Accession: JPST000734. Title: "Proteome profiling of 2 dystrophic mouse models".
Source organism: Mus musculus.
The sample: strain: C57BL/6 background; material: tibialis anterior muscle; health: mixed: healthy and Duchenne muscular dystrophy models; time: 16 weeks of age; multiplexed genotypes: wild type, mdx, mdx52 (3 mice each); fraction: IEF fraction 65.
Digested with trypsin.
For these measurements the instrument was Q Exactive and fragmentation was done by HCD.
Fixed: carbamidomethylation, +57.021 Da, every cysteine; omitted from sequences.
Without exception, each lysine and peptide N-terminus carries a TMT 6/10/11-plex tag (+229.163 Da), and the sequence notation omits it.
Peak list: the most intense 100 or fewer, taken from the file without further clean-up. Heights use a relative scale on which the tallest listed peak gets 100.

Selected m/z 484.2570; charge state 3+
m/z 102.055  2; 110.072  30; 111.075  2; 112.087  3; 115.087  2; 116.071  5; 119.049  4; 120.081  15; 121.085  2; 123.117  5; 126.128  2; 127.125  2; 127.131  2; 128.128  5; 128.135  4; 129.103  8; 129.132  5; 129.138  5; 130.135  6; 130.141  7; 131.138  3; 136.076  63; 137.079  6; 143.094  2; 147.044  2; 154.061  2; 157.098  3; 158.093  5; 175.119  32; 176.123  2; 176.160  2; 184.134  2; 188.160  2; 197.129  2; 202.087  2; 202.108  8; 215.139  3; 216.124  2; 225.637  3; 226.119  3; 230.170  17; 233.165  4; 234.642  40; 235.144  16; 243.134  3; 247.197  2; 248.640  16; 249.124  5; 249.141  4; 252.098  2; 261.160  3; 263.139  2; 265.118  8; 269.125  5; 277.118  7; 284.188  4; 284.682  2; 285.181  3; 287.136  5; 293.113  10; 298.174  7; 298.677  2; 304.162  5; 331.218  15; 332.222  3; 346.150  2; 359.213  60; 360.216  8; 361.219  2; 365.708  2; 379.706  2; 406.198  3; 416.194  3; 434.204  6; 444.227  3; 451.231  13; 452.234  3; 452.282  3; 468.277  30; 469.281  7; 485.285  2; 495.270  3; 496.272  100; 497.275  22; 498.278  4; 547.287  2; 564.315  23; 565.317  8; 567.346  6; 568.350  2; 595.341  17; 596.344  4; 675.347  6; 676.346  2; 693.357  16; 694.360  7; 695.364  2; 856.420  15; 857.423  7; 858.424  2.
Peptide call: EHVYELFER (0.99)
Modifications: only the fixed ones
Elemental formula: C64[13C]4H100N15[15N]O19
Explained intensity: 85%
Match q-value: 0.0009
From protein: Spliceosome associated factor 3, U4/U6 recycling protein (Sart3, Q9JLI8)
Position in protein: 168-176
Taxon: Mus musculus
Neutral mass: 1449.749 Da
Order not fixed by the main ion series: none
Fragment assignments: 102.055 = imm. E; 110.072 = imm. H; 111.075 = imm. H 13C; 112.087 = imm. R-NH3; 120.081 = imm. F; 121.085 = imm. F 13C; 126.128 = reporter; 127.125 = reporter; 127.131 = reporter; 128.128 = reporter; 128.135 = reporter; 129.132 = reporter; 129.138 = reporter; 130.135 = reporter; 130.141 = reporter; 131.138 = reporter; 136.076 = imm. Y; 137.079 = imm. Y 13C; 158.093 = y1-NH3; 175.119 = y1; 176.123 = y1 13C; 215.139 = int(EL-CO); 226.119 = y3++; 230.170 = intact tag; 233.165 = int(LF-CO); 235.144 = int(VY-CO); 243.134 = int(EL); 248.640 = b2++; 249.124 = int(FE-CO); 249.141 = b2++ 13C; 261.160 = int(LF); 263.139 = int(VY); 265.118 = int(YE-CO); 277.118 = int(FE); 287.136 = y2-NH3; 293.113 = int(YE); 298.174 = b3++; 298.677 = b3++ 13C; 304.162 = y2; 331.218 = a1; 332.222 = a1 13C; 359.213 = b1; 360.216 = b1 13C; 361.219 = b1 13C2; 379.706 = b4++; 406.198 = int(YEL); 434.204 = y3-NH3; 444.227 = b5++; 451.231 = y3; 452.234 = y3 13C; 468.277 = a2; 469.281 = a2 13C; 496.272 = b2; 497.275 = b2 13C; 498.278 = b2 13C2; 547.287 = y4-NH3; 564.315 = y4; 565.317 = y4 13C; 567.346 = a3; 568.350 = a3 13C; 595.341 = b3; 596.344 = b3 13C; 675.347 = y5-H2O; 676.346 = y5-H2O 13C; 693.357 = y5; 694.360 = y5 13C; 695.364 = y5 13C2; 856.420 = y6; 857.423 = y6 13C; 858.424 = y6 13C2